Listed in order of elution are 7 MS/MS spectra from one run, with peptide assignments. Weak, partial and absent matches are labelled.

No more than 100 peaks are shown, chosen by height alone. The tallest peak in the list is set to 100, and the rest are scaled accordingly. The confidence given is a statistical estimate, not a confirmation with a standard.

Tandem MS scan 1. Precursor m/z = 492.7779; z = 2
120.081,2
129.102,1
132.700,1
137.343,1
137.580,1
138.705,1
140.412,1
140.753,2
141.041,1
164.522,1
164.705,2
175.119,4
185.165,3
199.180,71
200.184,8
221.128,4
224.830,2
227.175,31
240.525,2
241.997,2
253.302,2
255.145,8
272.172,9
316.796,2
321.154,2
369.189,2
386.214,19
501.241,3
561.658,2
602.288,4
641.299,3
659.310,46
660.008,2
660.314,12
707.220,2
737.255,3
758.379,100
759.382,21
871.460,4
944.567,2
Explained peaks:
m/z 175.119: y1
m/z 199.180: a2
m/z 200.184: a2 13C
m/z 227.175: b2
m/z 255.145: y2-NH3
m/z 272.172: y2
m/z 321.154: y6-H2O++
m/z 369.189: y3-NH3
m/z 386.214: y3
m/z 501.241: y4
m/z 602.288: y5
m/z 641.299: y6-H2O
m/z 659.310: y6
m/z 660.314: y6 13C
m/z 758.379: y7
m/z 759.382: y7 13C
m/z 871.460: y8
First choice: IIVGTDNPR
ID confidence: high

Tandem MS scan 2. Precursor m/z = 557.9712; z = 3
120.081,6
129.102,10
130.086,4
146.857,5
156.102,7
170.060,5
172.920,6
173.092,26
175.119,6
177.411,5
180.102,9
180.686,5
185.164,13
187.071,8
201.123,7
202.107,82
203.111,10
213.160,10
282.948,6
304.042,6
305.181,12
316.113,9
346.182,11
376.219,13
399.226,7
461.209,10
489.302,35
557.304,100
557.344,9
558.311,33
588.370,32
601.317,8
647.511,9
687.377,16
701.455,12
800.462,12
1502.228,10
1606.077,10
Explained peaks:
m/z 129.102: y1-H2O
m/z 130.086: y1-NH3
m/z 180.102: y4-NH3++
m/z 185.164: a2
m/z 201.123: y2-NH3
m/z 213.160: b2
m/z 305.181: y3
m/z 376.219: y4
m/z 489.302: y5
m/z 588.370: y6
m/z 701.455: y7
First choice: IVNGQGADTDIVIASAK
ID confidence: fairly high

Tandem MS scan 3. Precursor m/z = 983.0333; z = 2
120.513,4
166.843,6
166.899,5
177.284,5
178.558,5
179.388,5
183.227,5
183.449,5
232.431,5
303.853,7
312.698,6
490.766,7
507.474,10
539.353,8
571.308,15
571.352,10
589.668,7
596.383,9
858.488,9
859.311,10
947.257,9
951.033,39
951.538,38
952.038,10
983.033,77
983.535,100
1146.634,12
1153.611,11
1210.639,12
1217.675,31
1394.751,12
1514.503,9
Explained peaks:
m/z 571.308: b6
m/z 571.352: y5
m/z 951.033: precursor-CH4SO++
m/z 951.538: precursor-CH4SO++ 13C
m/z 952.038: precursor-CH4SO++ 13C2
m/z 983.033: precursor++
m/z 983.535: precursor++ 13C
m/z 1146.634: y11-CH4SO
m/z 1153.611: y10
m/z 1210.639: y11
m/z 1217.675: y12-CH4SO
m/z 1394.751: y13
First choice: TGVELAIAGHNAIM[Oxidation]PTVVR
ID confidence: low

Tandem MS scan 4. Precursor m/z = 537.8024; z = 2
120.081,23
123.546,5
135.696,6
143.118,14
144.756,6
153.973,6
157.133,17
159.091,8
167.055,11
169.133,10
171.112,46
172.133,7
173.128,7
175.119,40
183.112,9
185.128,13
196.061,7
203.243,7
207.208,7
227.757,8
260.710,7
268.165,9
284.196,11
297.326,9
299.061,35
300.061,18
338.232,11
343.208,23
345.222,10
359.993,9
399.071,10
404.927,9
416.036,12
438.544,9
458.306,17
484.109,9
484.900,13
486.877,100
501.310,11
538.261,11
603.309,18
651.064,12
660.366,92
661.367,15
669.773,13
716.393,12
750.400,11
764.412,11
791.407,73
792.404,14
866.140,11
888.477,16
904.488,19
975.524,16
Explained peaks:
m/z 143.118: a2
m/z 171.112: b2
m/z 175.119: y1
m/z 284.196: b3
m/z 345.222: y3
m/z 458.306: y4
m/z 660.366: y6
m/z 661.367: y6 13C
m/z 791.407: y7
m/z 792.404: y7 13C
m/z 904.488: y8
m/z 975.524: y9
First choice: VALMSDLVAR
ID confidence: high

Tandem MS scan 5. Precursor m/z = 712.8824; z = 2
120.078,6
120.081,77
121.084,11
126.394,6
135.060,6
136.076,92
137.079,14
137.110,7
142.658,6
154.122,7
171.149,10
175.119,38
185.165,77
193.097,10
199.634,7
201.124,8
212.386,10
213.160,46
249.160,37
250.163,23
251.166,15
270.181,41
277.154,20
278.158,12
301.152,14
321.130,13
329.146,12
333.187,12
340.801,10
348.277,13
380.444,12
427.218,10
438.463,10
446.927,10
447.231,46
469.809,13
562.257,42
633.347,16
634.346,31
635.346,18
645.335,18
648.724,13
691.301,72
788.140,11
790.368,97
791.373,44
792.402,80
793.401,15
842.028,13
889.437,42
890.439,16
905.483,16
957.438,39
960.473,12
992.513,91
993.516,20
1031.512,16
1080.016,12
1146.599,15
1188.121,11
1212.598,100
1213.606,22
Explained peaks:
m/z 120.081: Imm-F
m/z 121.084: Imm-F 13C
m/z 136.076: Imm-Y
m/z 137.079: Imm-Y 13C
m/z 175.119: y1
m/z 185.165: a2
m/z 201.124: SL internal
m/z 213.160: b2
m/z 270.181: b3
m/z 645.335: y5
m/z 792.402: y6
m/z 793.401: y6 13C
m/z 905.483: y7
m/z 992.513: y8
m/z 993.516: y8 13C
m/z 1212.598: y10
m/z 1213.606: y10 13C
First choice: VLGYSLFNLQDR
ID confidence: high
Apparently also in the isolation window: AAGEPVETMAFAAVVEDNGTR (3+), giving b4 329.146, y3 333.187, y4 447.231, y5 562.257, y6 691.301, y7 790.368, y8 889.437, b10 957.438, y9 960.473, y10 1031.512

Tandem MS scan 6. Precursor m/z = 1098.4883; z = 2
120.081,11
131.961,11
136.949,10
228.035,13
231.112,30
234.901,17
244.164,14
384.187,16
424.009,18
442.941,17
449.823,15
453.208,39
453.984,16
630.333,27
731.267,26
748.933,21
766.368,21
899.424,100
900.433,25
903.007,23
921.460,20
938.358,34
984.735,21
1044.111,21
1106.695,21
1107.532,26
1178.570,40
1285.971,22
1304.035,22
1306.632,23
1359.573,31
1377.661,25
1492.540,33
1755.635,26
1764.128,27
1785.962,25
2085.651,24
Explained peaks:
m/z 630.333: y7
m/z 921.460: y9
m/z 1107.532: y10
m/z 1178.570: y11
m/z 1306.632: y12
m/z 1377.661: y13
First choice: MDEWDAAAQAWYQGQAAAGR
ID confidence: fairly high

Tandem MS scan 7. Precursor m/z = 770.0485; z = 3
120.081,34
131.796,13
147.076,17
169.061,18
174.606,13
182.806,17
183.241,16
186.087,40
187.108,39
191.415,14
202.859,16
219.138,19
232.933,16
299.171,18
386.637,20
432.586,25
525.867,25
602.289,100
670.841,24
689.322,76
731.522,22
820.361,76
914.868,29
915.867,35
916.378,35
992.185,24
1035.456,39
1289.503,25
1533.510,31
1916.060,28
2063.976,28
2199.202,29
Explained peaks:
m/z 120.081: Imm-F
m/z 169.061: b2-NH3
m/z 186.087: b2
m/z 299.171: b3
m/z 602.289: y6
m/z 689.322: y7
m/z 820.361: y8
m/z 1035.456: y10
First choice: ANLSELVGTFIQNTMSPSGGER
ID confidence: fairly high

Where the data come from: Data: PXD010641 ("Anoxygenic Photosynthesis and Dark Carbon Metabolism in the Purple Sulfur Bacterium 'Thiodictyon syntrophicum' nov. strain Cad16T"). Organism(s): Candidatus Thiodictyon syntrophicum str. Cad16. Conditions of this sample: strain: Cad16T; genome: GCA_002813775.1; material: cells from in situ dialysis bag culture; medium: autotrophic Pfennig's medium II; setting: Lake Cadagno chemocline, in situ. Proteins were subjected to digestion with trypsin. Instrument: Q Exactive, HCD.